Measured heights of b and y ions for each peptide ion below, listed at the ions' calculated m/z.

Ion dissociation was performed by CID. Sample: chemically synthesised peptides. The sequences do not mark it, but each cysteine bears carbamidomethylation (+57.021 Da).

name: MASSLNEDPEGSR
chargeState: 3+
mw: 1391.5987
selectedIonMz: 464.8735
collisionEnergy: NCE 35
peak_mz: [175.119, 203.085, 262.151, 273.138, 319.172, 330.651, 377.149, 395.172, 448.215, 452.194, 490.233, 508.736, 545.268, 552.252, 595.768, 604.276, 631.286, 660.295, 733.319, 789.337, 848.345]
I: [2, 1, 1, 100, 15, 17, 3, 5, 12, 31, 8, 2, 79, 2, 1, 6, 1, 11, 4, 3, 24]
ann: ["y1", "b2", "y2", "y5²⁺", "y3", "y6²⁺", "b4", "y7²⁺", "y4", "y8²⁺", "b5", "y9²⁺", "y5", "y10²⁺", "y11²⁺", "b6", "y12²⁺", "y6", "b7", "y7", "b8"]

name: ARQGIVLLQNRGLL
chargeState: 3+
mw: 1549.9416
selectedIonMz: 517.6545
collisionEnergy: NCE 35
peak_mz: [245.186, 302.207, 313.193, 350.709, 356.204, 369.735, 407.251, 413.226, 426.277, 458.309, 463.793, 490.306, 526.310, 547.327, 572.352, 625.378, 653.889, 662.409, 700.410, 710.431, 738.462, 740.460, 813.494, 851.546]
I: [1, 1, 1, 2, 1, 8, 5, 2, 24, 4, 4, 18, 1, 4, 14, 10, 31, 1, 8, 100, 5, 2, 4, 1]
ann: ["y2", "y3", "b6²⁺", "y6²⁺", "b3", "b7²⁺", "y7²⁺", "b4", "b8²⁺", "y4", "y8²⁺", "b9²⁺", "b5", "b10²⁺", "y5", "b6", "b12²⁺", "y12²⁺", "y6", "b13²⁺", "b7", "y13²⁺", "y7", "b8"]

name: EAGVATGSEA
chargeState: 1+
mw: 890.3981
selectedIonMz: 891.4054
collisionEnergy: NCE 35
peak_mz: [357.177, 363.151, 428.214, 464.199, 529.262, 535.236, 586.283, 634.304, 673.315, 691.326, 762.363, 802.358]
I: [7, 1, 17, 48, 11, 44, 9, 5, 30, 23, 2, 100]
ann: ["b4", "y4", "b5", "y5", "b6", "y6", "b7", "y7", "b8", "y8", "y9", "b9"]

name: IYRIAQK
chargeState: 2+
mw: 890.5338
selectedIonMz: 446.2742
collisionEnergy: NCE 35
peak_mz: [147.113, 273.674, 275.171, 277.155, 308.200, 309.192, 346.208, 373.221, 389.732, 433.256, 459.293, 546.340, 615.394, 617.377, 745.436, 778.457]
I: [18, 1, 6, 7, 5, 2, 13, 5, 31, 22, 9, 16, 31, 54, 100, 16]
ann: ["y1", "b4²⁺", "y2", "b2", "y5²⁺", "b5²⁺", "y3", "b6²⁺", "y6²⁺", "b3", "y4", "b4", "y5", "b5", "b6", "y6"]

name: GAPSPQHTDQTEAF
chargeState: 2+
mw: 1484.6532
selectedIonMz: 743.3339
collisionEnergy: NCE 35
peak_mz: [237.123, 313.151, 366.166, 388.688, 467.214, 474.707, 538.262, 538.736, 560.755, 587.262, 595.272, 625.276, 630.778, 660.794, 675.321, 679.305, 710.299, 714.823, 776.369, 811.347, 891.396, 948.406, 1019.454, 1120.502, 1173.517, 1249.544]
I: [2, 2, 1, 2, 2, 1, 4, 1, 4, 7, 3, 45, 2, 100, 6, 71, 3, 3, 2, 2, 6, 6, 10, 8, 5, 6]
ann: ["y2", "b4", "y3", "b8²⁺", "y4", "y8²⁺", "b6", "y9²⁺", "b11²⁺", "y10²⁺", "y5", "b12²⁺", "y11²⁺", "b13²⁺", "b7", "y12²⁺", "y6", "y13²⁺", "b8", "y7", "b9", "y8", "b10", "b11", "y10", "b12"]

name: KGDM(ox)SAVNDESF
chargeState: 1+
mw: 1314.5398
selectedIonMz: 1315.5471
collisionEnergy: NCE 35
peak_mz: [448.186, 535.218, 606.255, 611.231, 705.324, 710.299, 781.336, 819.367, 868.368, 934.393, 1015.404, 1063.436, 1130.431, 1150.468, 1187.452]
I: [2, 4, 10, 6, 30, 7, 4, 16, 5, 100, 25, 48, 4, 37, 17]
ann: ["b4", "b5", "b6", "y5", "b7", "y6", "y7", "b8", "y8", "b9", "y9", "b10", "y10", "b11", "y11"]

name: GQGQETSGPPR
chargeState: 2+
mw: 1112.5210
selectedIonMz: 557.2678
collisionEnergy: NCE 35
peak_mz: [186.087, 272.172, 369.224, 371.167, 426.246, 436.217, 464.728, 500.210, 513.278, 528.757, 601.258, 614.326, 688.290, 743.368, 745.311, 842.364, 871.427, 928.448]
I: [26, 14, 88, 6, 84, 12, 40, 14, 62, 8, 14, 28, 24, 70, 16, 6, 6, 100]
ann: ["b2", "y2", "y3", "b4", "y4", "y8²⁺", "y9²⁺", "b5", "y5", "y10²⁺", "b6", "y6", "b7", "y7", "b8", "b9", "y8", "y9"]

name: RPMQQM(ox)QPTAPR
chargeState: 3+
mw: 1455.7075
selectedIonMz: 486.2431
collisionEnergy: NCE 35
peak_mz: [254.161, 271.158, 272.172, 321.163, 335.188, 343.209, 385.202, 394.681, 408.705, 444.257, 458.710, 472.735, 507.236, 513.260, 536.764, 541.309, 557.760, 593.279, 602.284, 641.319, 669.368, 788.354, 916.413]
I: [8, 11, 5, 2, 1, 3, 5, 18, 5, 7, 100, 4, 2, 5, 3, 53, 2, 6, 7, 8, 8, 4, 5]
ann: ["b2", "y5²⁺", "y2", "b5²⁺", "y6²⁺", "y3", "b3", "b6²⁺", "y7²⁺", "y4", "b7²⁺", "y8²⁺", "b8²⁺", "b4", "y9²⁺", "y5", "b9²⁺", "b10²⁺", "y10²⁺", "b5", "y6", "b6", "b7"]

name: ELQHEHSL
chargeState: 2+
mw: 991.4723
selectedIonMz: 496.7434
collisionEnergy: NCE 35
peak_mz: [219.134, 243.134, 311.651, 356.193, 371.193, 375.680, 387.680, 431.196, 432.222, 485.235, 508.251, 622.294, 637.294, 750.353, 774.353, 861.385]
I: [32, 6, 3, 10, 4, 10, 22, 100, 16, 16, 8, 35, 7, 11, 32, 4]
ann: ["y2", "b2", "y5²⁺", "y3", "b3", "y6²⁺", "b6²⁺", "b7²⁺", "y7²⁺", "y4", "b4", "y5", "b5", "y6", "b6", "b7"]